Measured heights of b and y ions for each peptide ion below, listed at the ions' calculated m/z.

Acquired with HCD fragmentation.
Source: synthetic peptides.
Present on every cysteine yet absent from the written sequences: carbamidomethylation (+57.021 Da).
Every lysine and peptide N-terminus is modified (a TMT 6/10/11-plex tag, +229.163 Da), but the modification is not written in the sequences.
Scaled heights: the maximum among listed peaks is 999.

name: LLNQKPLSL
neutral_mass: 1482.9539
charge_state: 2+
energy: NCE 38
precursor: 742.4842
peak_mz: [219.134, 332.218, 343.254, 429.271, 456.338, 528.352, 570.381, 576.879, 633.421, 676.937, 698.440, 786.529, 914.587, 1028.630, 1055.698, 1141.714]
I: [50, 20, 829, 130, 370, 999, 240, 110, 390, 270, 240, 160, 50, 140, 60, 160]
assignment: ["y2", "y3", "b1", "y4", "b2", "b5 2+", "b3", "b6 2+", "b7 2+", "b8 2+", "b4", "y5", "y6", "y7", "b5", "y8"]

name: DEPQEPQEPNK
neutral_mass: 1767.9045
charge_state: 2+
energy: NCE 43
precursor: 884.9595
peak_mz: [345.197, 376.276, 474.240, 490.319, 571.292, 587.371, 699.351, 716.414, 828.394, 844.473, 925.446, 941.525, 1053.505, 1070.568, 1182.548, 1295.679]
I: [999, 400, 769, 100, 120, 899, 250, 110, 240, 30, 20, 210, 40, 10, 30, 20]
assignment: ["b1", "y1", "b2", "y2", "b3", "y3", "b4", "y4", "b5", "y5", "b6", "y6", "b7", "y7", "b8", "y9"]

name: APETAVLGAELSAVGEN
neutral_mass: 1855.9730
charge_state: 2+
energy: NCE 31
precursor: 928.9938
peak_mz: [133.061, 262.103, 301.207, 319.125, 418.193, 489.230, 527.303, 576.262, 628.350, 689.346, 699.387, 798.456, 911.540, 968.561, 1039.599, 1168.641, 1281.725, 1368.757, 1439.794, 1538.863]
I: [197, 66, 131, 147, 229, 82, 66, 33, 98, 33, 311, 999, 639, 229, 295, 328, 131, 82, 49, 16]
assignment: ["y1", "y2", "b1", "y3", "y4", "y5", "b3", "y6", "b4", "y7", "b5", "b6", "b7", "b8", "b9", "b10", "b11", "b12", "b13", "b14"]

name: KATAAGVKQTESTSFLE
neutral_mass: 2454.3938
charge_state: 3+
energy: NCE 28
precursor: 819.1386
peak_mz: [148.060, 261.145, 294.218, 329.736, 380.260, 408.213, 415.779, 451.297, 479.808, 495.245, 529.342, 587.428, 707.971, 772.000, 822.524, 830.550, 887.046, 901.587, 930.562, 981.085, 1024.601, 1098.136, 1154.678]
I: [392, 999, 36, 71, 143, 178, 178, 250, 107, 71, 250, 71, 392, 250, 214, 36, 428, 36, 285, 357, 821, 928, 143]
assignment: ["y1", "y2", "b1 2+", "b2 2+", "b3 2+", "y3", "b4 2+", "b5 2+", "b6 2+", "y4", "b7 2+", "b1", "b8 2+", "b9 2+", "b10 2+", "b4", "b11 2+", "b5", "b12 2+", "b13 2+", "b14 2+", "b15 2+", "b16 2+"]

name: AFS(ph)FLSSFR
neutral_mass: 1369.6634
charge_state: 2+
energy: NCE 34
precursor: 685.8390
peak_mz: [175.119, 301.207, 322.187, 409.219, 448.276, 496.251, 609.336, 756.404, 875.427]
I: [999, 839, 260, 300, 440, 519, 210, 569, 90]
assignment: ["y1", "b1", "y2", "y3", "b2", "y4", "y5", "y6", "b5"]

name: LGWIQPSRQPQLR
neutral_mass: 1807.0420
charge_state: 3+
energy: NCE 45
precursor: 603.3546
peak_mz: [175.119, 288.203, 343.254, 399.241, 400.276, 416.262, 491.283, 513.314, 555.312, 584.345, 586.355, 611.854, 641.373, 648.375, 696.901, 699.439, 704.894, 733.405, 760.930, 797.474, 817.472, 827.498, 981.559, 1011.582, 1109.617, 1222.702]
I: [699, 70, 360, 30, 709, 20, 50, 390, 20, 70, 999, 20, 110, 30, 20, 240, 10, 50, 20, 10, 20, 180, 40, 30, 20, 10]
assignment: ["y1", "y2", "b1", "y6 2+", "b2", "y3", "y8 2+", "y4", "y9 2+", "b8 2+", "b3", "y10 2+", "y5", "b9 2+", "b10 2+", "b4", "y11 2+", "y12 2+", "b11 2+", "y6", "b12 2+", "b5", "y8", "b7", "y9", "y10"]

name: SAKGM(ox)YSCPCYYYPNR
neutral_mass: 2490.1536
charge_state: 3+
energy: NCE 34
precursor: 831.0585
peak_mz: [175.119, 289.162, 317.202, 373.252, 386.215, 388.239, 401.763, 475.281, 549.278, 556.812, 566.748, 600.328, 646.763, 680.344, 712.341, 808.885, 875.405, 890.417, 971.949, 1035.435, 1053.480, 1132.488, 1292.519, 1379.551]
I: [490, 50, 190, 140, 779, 110, 90, 190, 340, 200, 230, 240, 60, 639, 410, 350, 270, 320, 200, 170, 80, 999, 200, 170]
assignment: ["y1", "y2", "b1", "b3 2+", "y3", "b2", "b4 2+", "b5 2+", "y4", "b6 2+", "y8 2+", "b7 2+", "y9 2+", "b8 2+", "y5", "b10 2+", "y6", "b11 2+", "b12 2+", "y7", "b13 2+", "y8", "y9", "y10"]